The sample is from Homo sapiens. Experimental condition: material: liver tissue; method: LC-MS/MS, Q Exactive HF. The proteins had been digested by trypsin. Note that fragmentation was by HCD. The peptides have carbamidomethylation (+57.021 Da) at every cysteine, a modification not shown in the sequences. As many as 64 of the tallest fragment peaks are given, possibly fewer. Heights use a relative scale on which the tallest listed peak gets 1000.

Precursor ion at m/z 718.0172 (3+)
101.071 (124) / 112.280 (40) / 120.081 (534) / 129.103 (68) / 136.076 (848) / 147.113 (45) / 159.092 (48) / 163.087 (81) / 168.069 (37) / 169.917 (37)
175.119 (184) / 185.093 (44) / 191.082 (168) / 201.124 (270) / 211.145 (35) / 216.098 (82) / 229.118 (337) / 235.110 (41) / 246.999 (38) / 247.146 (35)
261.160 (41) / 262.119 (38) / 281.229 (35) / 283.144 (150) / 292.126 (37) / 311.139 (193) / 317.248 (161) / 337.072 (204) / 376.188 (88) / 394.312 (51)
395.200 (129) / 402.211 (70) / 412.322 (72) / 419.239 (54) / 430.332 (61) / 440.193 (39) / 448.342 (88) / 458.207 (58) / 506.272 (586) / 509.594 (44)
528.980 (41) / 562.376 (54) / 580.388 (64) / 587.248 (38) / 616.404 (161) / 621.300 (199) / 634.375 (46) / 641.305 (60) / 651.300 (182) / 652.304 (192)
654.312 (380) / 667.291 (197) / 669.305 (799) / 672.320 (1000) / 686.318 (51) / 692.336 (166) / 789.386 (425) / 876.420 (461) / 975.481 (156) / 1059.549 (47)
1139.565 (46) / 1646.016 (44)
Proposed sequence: VEFYFLSQYVSPADSPFR
Confidence in the match: 99%
Modifications: none | Formula: C103H142N22O29 | Calculated monoisotopic mass: 2151.0313 Da | Precursor mass error: -0.7 ppm | Explained intensity: 53% | Source protein: Transferrin receptor protein 2 (TFR2, Q9UP52)
Assignments:
mz,ion
175.119,y1
419.239,y3
506.272,y4
621.300,y5
692.336,y6
789.386,y7
395.200,y7^2
876.420,y8
975.481,y9
229.118,b2
376.188,b3
686.318,b5
402.211,y3-NH3
201.124,a2
185.093,int(SP)
216.098,int(SQ)
261.160,int(FL)
283.144,int(FY-CO)
292.126,int(QY)
311.139,int(FY)
458.207,int(FYF)
587.248,int(EFYF)
101.071,imm(Q)
120.081,imm(F)
136.076,imm(Y)